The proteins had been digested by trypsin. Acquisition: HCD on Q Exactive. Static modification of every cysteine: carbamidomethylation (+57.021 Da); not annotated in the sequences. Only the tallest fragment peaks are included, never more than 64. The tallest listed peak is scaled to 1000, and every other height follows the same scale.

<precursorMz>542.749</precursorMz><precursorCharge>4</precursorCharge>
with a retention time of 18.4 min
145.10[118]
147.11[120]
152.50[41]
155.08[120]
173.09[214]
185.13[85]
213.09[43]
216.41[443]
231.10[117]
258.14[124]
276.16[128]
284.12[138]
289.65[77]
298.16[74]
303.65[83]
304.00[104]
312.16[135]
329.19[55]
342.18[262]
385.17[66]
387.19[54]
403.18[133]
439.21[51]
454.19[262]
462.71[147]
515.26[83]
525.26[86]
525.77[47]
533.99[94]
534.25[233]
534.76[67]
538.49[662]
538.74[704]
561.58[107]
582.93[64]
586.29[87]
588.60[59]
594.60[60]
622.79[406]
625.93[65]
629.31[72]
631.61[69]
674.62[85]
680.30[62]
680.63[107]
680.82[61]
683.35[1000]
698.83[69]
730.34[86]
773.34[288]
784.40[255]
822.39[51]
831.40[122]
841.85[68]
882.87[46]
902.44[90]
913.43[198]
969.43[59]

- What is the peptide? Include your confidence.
  KEEVHGEDPVNRDEEEEK
Confidence: 99%
Next best: none

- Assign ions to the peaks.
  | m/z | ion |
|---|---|
| 147.11 | y1 |
| 276.16 | y2 |
| 622.79 | y10++ |
| 680.30 | y11++ |
| 773.34 | y13++ |
| 561.58 | y14+++ |
| 594.60 | y15+++ |
| 680.63 | y17+++ |
| 258.14 | b2 |
| 387.19 | b3 |
| 312.16 | b5++ |
| 462.71 | b8++ |
| 588.60 | b15+++ |
| 631.61 | b16+++ |
| 674.62 | b17+++ |
| 303.65 | b5-NH3++ |
| 454.19 | b8-NH3++ |
| 538.49 | precursor-NH3++++ |
| 538.74 | precursor-NH3++++ M+1 |

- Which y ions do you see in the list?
  y1, y2, y10, y11, y13, y14, y15 and y17.

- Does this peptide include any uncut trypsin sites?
  missed=2; after K1 and R12.

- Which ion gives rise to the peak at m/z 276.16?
  The identity of the m/z 276.16 peak is y2: the last 2 residues (EK), charge 1+.

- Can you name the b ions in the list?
  b2, b3, b5, b8, b15, b16 and b17.